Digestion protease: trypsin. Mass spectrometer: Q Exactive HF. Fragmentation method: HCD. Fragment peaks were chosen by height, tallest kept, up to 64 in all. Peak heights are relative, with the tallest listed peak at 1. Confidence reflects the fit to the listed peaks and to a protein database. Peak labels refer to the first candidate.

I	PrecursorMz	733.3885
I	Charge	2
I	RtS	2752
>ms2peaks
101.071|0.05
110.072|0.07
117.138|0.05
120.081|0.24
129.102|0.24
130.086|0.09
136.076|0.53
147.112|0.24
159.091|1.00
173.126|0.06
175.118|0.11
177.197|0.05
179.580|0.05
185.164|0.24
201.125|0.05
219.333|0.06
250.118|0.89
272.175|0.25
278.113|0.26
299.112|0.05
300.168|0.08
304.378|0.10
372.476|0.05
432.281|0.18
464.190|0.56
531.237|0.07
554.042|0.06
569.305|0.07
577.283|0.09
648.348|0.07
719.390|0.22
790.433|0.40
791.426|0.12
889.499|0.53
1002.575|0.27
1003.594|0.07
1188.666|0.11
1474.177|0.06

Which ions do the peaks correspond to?
129.102	y1-H2O
130.086	y1-NH3
136.076	Imm-Y
147.112	y1
159.091	Imm-W
250.118	a2
272.175	WL-CO internal
278.113	b2
300.168	WL internal
432.281	y4
464.190	b3
577.283	b4
648.348	y6
719.390	y7
790.433	y8
889.499	y9
1002.575	y10
1188.666	y11

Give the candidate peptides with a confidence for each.
NYWLVAATDTAIK - 0.99